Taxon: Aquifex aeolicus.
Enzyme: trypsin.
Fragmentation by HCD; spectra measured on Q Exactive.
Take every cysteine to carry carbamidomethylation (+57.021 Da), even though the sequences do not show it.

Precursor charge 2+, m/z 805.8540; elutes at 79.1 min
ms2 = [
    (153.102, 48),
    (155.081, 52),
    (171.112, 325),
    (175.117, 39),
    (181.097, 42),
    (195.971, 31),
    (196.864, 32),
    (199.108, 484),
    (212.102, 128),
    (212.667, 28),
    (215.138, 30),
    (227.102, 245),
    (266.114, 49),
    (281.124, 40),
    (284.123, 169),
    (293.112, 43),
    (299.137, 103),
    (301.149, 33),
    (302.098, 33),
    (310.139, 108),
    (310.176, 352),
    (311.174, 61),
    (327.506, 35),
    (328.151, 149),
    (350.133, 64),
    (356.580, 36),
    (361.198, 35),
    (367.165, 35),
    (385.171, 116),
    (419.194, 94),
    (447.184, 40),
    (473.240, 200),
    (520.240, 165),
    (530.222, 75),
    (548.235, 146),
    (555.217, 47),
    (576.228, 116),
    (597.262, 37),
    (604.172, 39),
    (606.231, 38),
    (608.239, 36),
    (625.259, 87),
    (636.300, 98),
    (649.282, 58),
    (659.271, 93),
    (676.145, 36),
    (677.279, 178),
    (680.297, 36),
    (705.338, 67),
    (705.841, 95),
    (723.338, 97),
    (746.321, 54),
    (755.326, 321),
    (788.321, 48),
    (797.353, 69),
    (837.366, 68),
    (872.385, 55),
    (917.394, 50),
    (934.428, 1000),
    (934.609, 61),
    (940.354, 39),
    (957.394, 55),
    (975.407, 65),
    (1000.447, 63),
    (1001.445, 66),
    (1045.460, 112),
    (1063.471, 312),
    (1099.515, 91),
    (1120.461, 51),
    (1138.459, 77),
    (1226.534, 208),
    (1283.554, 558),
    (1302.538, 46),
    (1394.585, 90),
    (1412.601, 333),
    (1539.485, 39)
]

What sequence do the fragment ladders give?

The precursor at m/z 805.8540 with charge 2+ has a neutral mass of 1609.693 Da.

From a start of water plus a proton (19.018), the y ions read from the C-terminal end:
y2 310.176: +291.158 = a mass that would fit K + Y
y3 473.240: +163.064 = Y
y4 636.300: +163.060 = Y
y5 723.338: +87.038 = S
y6 837.366: +114.028 = N
y7 934.428: +97.062 = P
y8 1063.471: +129.043 = E
y9 1226.534: +163.063 = Y
y10 1283.554: +57.020 = G
y11 1412.601: +129.047 = E
Interval from the last y ion to the full peptide (MH+): 198.10 = a mass that would fit P + T

For the b series, read from the N-terminus and start from a proton (1.007):
b2 199.108: +198.101 = a mass that would fit P + T
b3 328.151: +129.043 = E
b4 385.171: +57.020 = G
b5 548.235: +163.064 = Y
b6 677.279: +129.044 = E
b? 975.407: +298.128 = unidentified residues
b? 1138.459: +163.052 = Y
Taking water and the last b ion from MH+ leaves 454.23 = unidentified residues

Combined: {198.101}EGYEPNSYY{291.158}. These steps give only the mass of each gap.

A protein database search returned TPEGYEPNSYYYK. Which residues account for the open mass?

- TP: calculated 198.100, observed 198.101
- YK: calculated 291.158, observed 291.158
The whole peptide comes to 1609.694 Da, against 1609.693 measured.

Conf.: very strong
Assignments: 310.176 y2, 473.240 y3, 636.300 y4, 723.338 y5, 837.366 y6, 419.194 y6²⁺, 934.428 y7, 1063.471 y8, 1226.534 y9, 1283.554 y10, 1412.601 y11, 755.326 y12²⁺, 199.108 b2, 328.151 b3, 385.171 b4, 548.235 b5, 677.279 b6, 975.407 b9, 1138.459 b10, 917.394 y7-NH3, 1045.460 y8-H2O, 1394.585 y11-H2O, 746.321 y12-H2O²⁺, 181.097 b2-H2O, 310.139 b3-H2O, 367.165 b4-H2O, 530.222 b5-H2O, 659.271 b6-H2O, 957.394 b9-H2O, 1120.461 b10-H2O, 171.112 a2, 520.240 a5, 649.282 a6, 212.102 internal-PN, 227.102 internal-PE, 266.114 internal-PEG-H2O, 281.124 internal-PNS-H2O, 284.123 internal-PEG, 293.112 internal-YE, 299.137 internal-PNS, 350.133 internal-EGY, 447.184 internal-PEGY, 576.228 internal-PEGYE, 625.259 internal-PNSYY, 788.321 internal-PNSYYY